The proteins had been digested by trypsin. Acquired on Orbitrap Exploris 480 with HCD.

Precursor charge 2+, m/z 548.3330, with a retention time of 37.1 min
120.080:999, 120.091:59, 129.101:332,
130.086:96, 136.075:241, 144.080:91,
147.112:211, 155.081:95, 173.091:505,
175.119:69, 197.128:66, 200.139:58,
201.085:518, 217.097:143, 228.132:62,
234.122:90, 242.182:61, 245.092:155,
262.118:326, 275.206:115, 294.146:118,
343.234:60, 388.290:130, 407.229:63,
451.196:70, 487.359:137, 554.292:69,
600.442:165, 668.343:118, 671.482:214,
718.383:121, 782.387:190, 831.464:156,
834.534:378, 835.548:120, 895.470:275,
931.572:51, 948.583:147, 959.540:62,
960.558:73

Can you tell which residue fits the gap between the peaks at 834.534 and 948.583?
The observed gap, 114.049, agrees with the residue mass of asparagine (N), 114.043.

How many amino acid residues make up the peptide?
Residues: 9.

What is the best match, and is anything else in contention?
FNYAIVLKK
ID confidence: secure, 99%
Next best: none in contention

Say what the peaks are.
147.112 (y1 +K); 275.206 (y2 +K); 388.290 (y3 +L); 487.359 (y4 +V); 600.442 (y5 +I); 671.482 (y6 +A); 834.534 (y7 +Y); 948.583 (y8 +N); 262.118 (b2 +FN); 129.101 (y1-18); 130.086 (y1-17); 245.092 (b2-17); 234.122 (a2); 120.080 (imm(F)); 136.075 (imm(Y))